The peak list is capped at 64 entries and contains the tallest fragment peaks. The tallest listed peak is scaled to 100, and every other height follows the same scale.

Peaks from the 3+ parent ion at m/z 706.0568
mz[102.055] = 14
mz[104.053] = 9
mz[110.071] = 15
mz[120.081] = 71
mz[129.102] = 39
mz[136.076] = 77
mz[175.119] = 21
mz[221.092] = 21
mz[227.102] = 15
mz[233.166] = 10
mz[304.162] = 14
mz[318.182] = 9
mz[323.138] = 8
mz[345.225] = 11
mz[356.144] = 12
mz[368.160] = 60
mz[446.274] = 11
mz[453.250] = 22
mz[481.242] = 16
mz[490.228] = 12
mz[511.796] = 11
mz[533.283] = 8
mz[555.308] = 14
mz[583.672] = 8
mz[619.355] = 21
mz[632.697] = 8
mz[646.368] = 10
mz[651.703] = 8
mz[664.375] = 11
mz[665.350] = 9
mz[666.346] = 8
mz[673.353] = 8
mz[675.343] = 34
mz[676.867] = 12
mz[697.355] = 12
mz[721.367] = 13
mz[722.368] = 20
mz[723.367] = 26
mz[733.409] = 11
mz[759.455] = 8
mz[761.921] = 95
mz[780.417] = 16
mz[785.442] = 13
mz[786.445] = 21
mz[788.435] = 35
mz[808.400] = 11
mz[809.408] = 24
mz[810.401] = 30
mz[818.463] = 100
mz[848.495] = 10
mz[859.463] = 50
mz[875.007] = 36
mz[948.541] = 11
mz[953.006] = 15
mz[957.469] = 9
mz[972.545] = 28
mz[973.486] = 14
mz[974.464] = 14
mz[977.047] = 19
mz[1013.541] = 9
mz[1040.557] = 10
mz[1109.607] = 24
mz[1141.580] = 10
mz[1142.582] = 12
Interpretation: YGFILGLDKHIALGKGEER - 99%
Modified residues: none
Molecular formula: C97H154N26O27
Theoretical neutral mass: 2115.1477 Da
Explained intensity: 64%
Bonds covered: 16 of 18
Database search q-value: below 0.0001
Protein match: Ribonuclease 3 (rnc, B2UPF8)
Position in protein: 86-104
Organism: Akkermansia muciniphila
Assigned peaks:
102.055,Imm-E
110.071,Imm-H
120.081,Imm-F
136.076,Imm-Y
175.119,y(1)
221.092,b(2)
304.162,y(2)
318.182,internal GFI
368.160,b(3)
453.250,a(4)
481.242,b(4)
490.228,y(4)
555.308,y(10)++
583.672,y(16)+++
619.355,y(11)++
632.697,y(17)+++
651.703,y(18)+++
675.343,y(6)
676.867,y(12)++
733.409,y(13)++
761.921,y(14)++
788.435,y(7)
818.463,y(15)++
859.463,y(8)
875.007,y(16)++
948.541,y(17)++
972.545,y(9)
977.047,y(18)++
1109.607,y(10)

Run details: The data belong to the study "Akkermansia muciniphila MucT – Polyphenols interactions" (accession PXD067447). Taxon: Akkermansia muciniphila ATCC BAA-835. Experimental condition: strain: MucT (ATCC BAA-835); material: cells; medium: basal medium; treatment: vehicle control; time: 21 h. The proteins underwent trypsin digestion. Recorded with HCD fragmentation (instrument: Orbitrap Exploris 480).